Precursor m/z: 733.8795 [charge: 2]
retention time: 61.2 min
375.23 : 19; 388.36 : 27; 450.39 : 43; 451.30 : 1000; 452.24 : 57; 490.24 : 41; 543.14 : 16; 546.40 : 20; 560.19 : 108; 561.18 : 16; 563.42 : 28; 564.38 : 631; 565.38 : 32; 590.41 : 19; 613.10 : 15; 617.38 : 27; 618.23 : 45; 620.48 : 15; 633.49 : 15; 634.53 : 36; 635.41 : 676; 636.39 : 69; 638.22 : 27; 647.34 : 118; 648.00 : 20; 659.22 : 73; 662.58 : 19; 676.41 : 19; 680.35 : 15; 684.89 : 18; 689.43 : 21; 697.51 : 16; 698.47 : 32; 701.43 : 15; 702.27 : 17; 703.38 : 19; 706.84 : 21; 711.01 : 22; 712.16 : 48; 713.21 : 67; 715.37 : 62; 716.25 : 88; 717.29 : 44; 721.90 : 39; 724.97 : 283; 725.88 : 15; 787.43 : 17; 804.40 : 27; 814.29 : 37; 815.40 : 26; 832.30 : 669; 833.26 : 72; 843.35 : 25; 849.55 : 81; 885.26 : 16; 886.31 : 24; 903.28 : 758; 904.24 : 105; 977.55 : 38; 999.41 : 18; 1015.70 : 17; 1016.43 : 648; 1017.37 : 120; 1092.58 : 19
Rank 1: (+42.01)-MNSDQDVALK(+304.21) - 99%
Mods: acetylation on the N-terminus and a TMTpro tag on K10; Monoisotopic mass: 1465.7407 Da; Error: +2.5 ppm; Intensity explained: 84%; From protein: USP6 N-terminal-like protein (USP6NL, Q92738); Residues: 1-10; Organism: Homo sapiens; Order taken from the database: N2-D4, D6-V7
Peaks accounted for: 451.30 is y1; 564.38 is y2; 635.41 is y3; 849.55 is y5; 977.55 is y6; 647.34 is y9^2+; 490.24 is b4; 618.23 is b5; 832.30 is b7; 903.28 is b8; 1016.43 is b9; 546.40 is y2-H2O; 617.38 is y3-H2O; 716.25 is b6-NH3; 814.29 is b7-H2O; 886.31 is b8-NH3; 804.40 is a7; 724.97 is precursor-H2O^2+; 452.24 is y1 M+1; 565.38 is y2 M+1; 636.39 is y3 M+1; 717.29 is b6-NH3 M+1; 833.26 is b7 M+1; 904.24 is b8 M+1; 1017.37 is b9 M+1

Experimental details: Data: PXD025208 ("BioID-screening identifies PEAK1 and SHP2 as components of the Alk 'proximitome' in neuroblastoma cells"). Sample origin: Homo sapiens. The study used BioID proximity labelling to identify proteins near the receptor tyrosine kinase ALK in neuroblastoma cells. Cells expressing inducible ALK-BirA* fusions were stimulated with ALKAL ligands with or without the ALK inhibitor lorlatinib. Biotinylated proteins were pulled down and quantified by TMT multiplexing. Experimental condition: strain: neuroblastoma cell line expressing inducible ALK-BirA*; material: cells; extract: streptavidin pull-down of biotinylated proteins. Enzyme: trypsin. Spectra from Orbitrap Fusion Lumos, fragmentation method CID. The fragment scans are low resolution (about ±0.5 m/z).